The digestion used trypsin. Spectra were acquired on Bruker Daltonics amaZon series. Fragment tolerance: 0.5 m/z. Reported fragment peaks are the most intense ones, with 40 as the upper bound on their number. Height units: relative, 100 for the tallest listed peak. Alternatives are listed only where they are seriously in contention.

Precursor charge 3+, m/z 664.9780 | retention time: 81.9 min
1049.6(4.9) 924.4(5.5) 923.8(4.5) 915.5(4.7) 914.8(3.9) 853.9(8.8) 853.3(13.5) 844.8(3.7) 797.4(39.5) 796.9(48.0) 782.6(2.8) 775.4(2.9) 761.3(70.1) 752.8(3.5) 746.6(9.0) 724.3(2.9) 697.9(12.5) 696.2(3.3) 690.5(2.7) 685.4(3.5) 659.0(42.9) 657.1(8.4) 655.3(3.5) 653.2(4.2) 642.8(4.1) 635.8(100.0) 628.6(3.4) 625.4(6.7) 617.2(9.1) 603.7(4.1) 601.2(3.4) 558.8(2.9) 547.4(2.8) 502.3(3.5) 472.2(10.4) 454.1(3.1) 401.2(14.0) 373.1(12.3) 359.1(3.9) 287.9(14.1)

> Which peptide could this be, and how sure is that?
DGDIAEDDAFKAQDQVQK
Est. probability: 99%

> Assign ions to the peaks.
287.9,b3
373.1,a4 or y6^2
401.2,b4
472.2,b5
502.3,y4
601.2,b6
617.2,y5
659.0,precursor-H2O^3
746.6,b14^2
761.3,y13^2
796.9,y14^2
853.3,y15^2
923.8,b17^2